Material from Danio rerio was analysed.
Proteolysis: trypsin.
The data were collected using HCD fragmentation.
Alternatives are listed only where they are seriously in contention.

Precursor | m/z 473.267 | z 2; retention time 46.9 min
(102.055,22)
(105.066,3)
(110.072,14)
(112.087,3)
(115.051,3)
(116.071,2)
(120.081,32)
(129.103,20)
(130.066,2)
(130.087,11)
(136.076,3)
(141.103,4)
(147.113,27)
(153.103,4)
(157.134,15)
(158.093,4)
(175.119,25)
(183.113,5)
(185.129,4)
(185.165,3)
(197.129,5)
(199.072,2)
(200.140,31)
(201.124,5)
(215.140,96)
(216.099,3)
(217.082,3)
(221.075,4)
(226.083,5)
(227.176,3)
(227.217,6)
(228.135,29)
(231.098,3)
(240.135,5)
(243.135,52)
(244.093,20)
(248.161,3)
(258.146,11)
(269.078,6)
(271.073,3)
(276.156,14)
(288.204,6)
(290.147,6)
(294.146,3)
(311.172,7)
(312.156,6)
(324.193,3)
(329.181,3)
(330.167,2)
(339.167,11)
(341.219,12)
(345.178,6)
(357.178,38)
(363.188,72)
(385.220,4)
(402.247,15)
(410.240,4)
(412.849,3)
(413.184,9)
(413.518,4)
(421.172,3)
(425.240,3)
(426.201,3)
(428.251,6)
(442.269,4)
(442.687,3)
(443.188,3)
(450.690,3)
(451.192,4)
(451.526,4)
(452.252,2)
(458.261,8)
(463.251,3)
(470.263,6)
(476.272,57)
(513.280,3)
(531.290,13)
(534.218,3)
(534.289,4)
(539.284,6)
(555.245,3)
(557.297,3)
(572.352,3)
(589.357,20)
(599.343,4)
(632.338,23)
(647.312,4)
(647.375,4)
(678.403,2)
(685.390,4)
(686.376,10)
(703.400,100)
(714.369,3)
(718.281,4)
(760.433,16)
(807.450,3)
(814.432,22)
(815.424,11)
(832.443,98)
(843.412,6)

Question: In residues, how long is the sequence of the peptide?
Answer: 8 residues in total.

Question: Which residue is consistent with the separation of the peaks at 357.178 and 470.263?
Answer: Gap of 113.085 observed, consistent with residue mass 113.084 for leucine or isoleucine (L/I).

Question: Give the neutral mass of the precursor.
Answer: Computed: 944.519 Da. Method: (m/z − 1.00728) × 2.

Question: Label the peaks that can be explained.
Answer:
147.113 y1 +K
276.156 y2 +E
363.188 y3 +S
476.272 y4 +L
589.357 y5 +I
703.400 y6 +N
832.443 y7 +E
243.135 b2 +IE
357.178 b3 +N
470.263 b4 +I
129.103 y1-H2O
130.087 y1-NH3
258.146 y2-H2O
345.178 y3-H2O
458.261 y4-H2O
685.390 y6-H2O
686.376 y6-NH3
814.432 y7-H2O
815.424 y7-NH3
339.167 b3-H2O
452.252 b4-H2O
215.140 a2
329.181 a3
442.269 a4
183.113 internal LS-H2O
199.072 internal SE-H2O
200.140 internal NI-CO
201.124 internal LS
216.099 internal EN-CO
217.082 internal SE
226.083 internal EN-H2O
227.176 internal IL
228.135 internal NI
244.093 internal EN
312.156 internal LSE-H2O
330.167 internal LSE
341.219 internal NIL
428.251 internal NILS
102.055 imm. E

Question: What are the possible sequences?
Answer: {"IENILSEK": 0.99}